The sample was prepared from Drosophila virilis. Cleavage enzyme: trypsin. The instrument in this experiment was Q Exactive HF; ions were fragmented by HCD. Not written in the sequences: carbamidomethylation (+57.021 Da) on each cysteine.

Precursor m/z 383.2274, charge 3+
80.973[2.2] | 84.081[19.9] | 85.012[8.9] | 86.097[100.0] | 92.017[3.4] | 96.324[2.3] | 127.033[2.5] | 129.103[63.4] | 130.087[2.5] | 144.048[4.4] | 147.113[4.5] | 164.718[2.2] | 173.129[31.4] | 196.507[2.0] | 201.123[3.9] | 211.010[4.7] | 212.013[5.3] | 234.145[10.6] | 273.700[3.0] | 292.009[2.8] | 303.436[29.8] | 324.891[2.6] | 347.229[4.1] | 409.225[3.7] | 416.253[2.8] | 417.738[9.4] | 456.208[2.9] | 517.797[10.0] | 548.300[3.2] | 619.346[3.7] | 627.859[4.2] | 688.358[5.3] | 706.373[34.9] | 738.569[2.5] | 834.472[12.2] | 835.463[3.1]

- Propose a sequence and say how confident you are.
  LSLKSASNLSK, probability 99%

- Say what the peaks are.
  84.081 = immonium K-NH3, 86.097 = immonium L/I, 129.103 = y1-H2O, 130.087 = y1-NH3, 147.113 = y1, 173.129 = a2, 201.123 = b2, 234.145 = y2, 347.229 = y3, 409.225 = y8-NH3++, 416.253 = internal SLKS, 417.738 = y8++, 517.797 = y10++, 548.300 = y5, 619.346 = y6, 688.358 = y7-H2O, 706.373 = y7, 834.472 = y8

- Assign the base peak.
  That peak, m/z 86.097, is immonium L/I: the immonium ion of leucine or isoleucine.

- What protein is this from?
  Msl-2, isoform A (Dvir\msl-2, B4LSG7), residues 13 to 23; the same sequence is also encoded elsewhere (other genes: 1).

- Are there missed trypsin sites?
  1, C-terminal to K4.